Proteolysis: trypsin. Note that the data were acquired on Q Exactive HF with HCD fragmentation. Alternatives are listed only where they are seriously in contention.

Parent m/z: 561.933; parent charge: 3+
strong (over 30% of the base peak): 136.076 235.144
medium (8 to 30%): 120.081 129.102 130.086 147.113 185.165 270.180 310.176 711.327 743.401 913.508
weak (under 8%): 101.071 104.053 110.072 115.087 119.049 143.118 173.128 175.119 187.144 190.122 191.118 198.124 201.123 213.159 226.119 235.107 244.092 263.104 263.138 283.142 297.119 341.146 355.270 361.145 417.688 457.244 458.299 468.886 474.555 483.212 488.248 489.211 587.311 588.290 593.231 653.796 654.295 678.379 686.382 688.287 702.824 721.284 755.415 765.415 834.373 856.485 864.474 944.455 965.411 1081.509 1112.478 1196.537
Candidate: YVPQDHDQLMFYK
Est. probability: 99%
Modifications: none
Theoretical neutral mass: 1682.7763 Da
Cleavages seen: 8 of 12
Peaks accounted for: immonium Q at 101.071, immonium M at 104.053, immonium H at 110.072, immonium F at 120.081, y1-H2O at 129.102, y1-NH3 at 130.086, immonium Y at 136.076, y1 at 147.113, internal PQ-CO at 198.124, internal PQ at 226.119, a2 at 235.144, internal QD at 244.092, b2 at 263.138, y2 at 310.176, internal PQD at 341.146, y3 at 457.244, y11+++ at 474.555, b8-H2O++ at 483.212, b4 at 488.248, y4 at 588.290, internal PQDHD at 593.231, y10-H2O++ at 653.796, y10-NH3++ at 654.295, y11++ at 711.327, internal PQDHDQ at 721.284, y7 at 944.455, b8-H2O at 965.411, y8 at 1081.509, y9 at 1196.537